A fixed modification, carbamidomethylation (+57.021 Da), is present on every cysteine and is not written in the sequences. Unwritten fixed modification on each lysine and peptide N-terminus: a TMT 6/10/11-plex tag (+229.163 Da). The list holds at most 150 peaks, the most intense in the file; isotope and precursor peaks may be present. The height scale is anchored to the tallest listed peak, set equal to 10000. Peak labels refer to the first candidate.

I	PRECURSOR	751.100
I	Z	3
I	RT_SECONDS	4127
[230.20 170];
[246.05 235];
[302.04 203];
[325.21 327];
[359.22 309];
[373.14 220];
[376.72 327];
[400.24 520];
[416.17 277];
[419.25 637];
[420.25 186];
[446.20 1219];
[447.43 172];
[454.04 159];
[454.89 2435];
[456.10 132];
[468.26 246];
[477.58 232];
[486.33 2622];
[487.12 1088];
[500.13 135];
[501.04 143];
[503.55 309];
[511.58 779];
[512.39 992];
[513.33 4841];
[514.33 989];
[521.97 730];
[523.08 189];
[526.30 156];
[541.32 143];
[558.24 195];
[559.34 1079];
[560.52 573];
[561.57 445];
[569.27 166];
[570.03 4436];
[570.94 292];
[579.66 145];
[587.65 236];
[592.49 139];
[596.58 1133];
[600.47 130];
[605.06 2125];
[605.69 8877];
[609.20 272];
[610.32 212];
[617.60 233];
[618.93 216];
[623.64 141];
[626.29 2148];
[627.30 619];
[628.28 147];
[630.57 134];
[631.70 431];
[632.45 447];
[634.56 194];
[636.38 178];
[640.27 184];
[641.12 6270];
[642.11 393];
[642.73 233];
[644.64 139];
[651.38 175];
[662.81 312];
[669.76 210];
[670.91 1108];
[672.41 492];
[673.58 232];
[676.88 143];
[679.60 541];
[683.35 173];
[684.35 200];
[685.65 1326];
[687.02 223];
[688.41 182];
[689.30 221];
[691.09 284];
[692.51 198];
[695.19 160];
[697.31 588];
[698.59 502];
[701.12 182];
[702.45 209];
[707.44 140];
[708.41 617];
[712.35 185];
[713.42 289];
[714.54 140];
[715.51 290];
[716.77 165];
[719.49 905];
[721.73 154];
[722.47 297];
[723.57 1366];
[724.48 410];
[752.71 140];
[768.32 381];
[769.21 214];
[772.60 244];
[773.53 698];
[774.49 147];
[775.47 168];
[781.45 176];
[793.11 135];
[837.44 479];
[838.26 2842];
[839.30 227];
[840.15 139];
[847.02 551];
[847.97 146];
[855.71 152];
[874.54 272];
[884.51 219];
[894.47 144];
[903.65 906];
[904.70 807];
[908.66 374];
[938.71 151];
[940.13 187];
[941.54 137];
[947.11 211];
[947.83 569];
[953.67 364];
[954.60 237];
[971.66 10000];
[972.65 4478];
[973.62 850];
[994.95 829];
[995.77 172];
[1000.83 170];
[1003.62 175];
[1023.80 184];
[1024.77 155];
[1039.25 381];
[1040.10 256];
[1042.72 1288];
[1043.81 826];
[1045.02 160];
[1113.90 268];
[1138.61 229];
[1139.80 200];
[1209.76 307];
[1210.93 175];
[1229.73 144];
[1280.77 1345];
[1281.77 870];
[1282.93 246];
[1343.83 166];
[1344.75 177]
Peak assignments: {"359.22": "y3", "446.20": "y4", "559.34": "y5", "773.53": "y7", "874.54": "y8", "971.66": "y9", "486.33": "y9++", "1042.72": "y10", "521.97": "y10++", "400.24": "b2", "513.33": "b3", "723.57": "b5", "908.66": "b7", "454.89": "b7++", "512.39": "b8++", "1138.61": "b9", "570.03": "b9++", "1209.76": "b10", "605.69": "b10++", "1280.77": "b11", "641.12": "b11++", "847.02": "b15++", "903.65": "b16++", "947.11": "b17++", "1039.25": "b19++", "953.67": "y9-H2O", "596.58": "b10-H2O++", "838.26": "b15-H2O++", "514.33": "b3 M+1", "724.48": "b5 M+1", "774.49": "y7 M+1", "972.65": "y9 M+1", "1043.81": "y10 M+1", "1139.80": "b9 M+1", "1210.93": "b10 M+1", "1281.77": "b11 M+1"}
Ranking:
- AVLPLNADDAAPTTIISLAR - 99%
Elemental formula: C97[13C]4H172N25[15N]O31
Calculated mass: 2250.2786 Da
Explained intensity: 64%
Cleavages seen: 14 of 19
Protein: EF-hand domain-containing protein (PECAL_2P27110, A0A8J2SKQ1)
Protein positions: 514-533
Organism: Pelagomonas calceolata
Precursor neutral mass: 2250.278 Da
Residues whose order the peaks leave open: A1-V2, P4-L5, N6-A7, T14-I15, L18-A19

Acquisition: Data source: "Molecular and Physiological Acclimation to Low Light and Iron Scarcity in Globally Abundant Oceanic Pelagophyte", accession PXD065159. The sample originates from Pelagomonas calceolata. Cell pellets lysed, proteins reduced, alkylated, trypsin digested, C18 desalted, TMT10plex labelled with pooled reference channels, five sets fractionated by high-pH C18 and analysed on an LTQ Orbitrap Velos. Conditions of this sample: strain: CCMP1756; material: cells; medium: Aquil synthetic seawater; mixed conditions: iron replete, deplete and resupply at high and low light, day and night, plus pooled reference; fraction: 4. Proteolytic enzyme: trypsin. Acquisition details: instrument LTQ Orbitrap Velos, fragmentation CID. Low-resolution MS/MS; allow 0.5 m/z on fragment masses.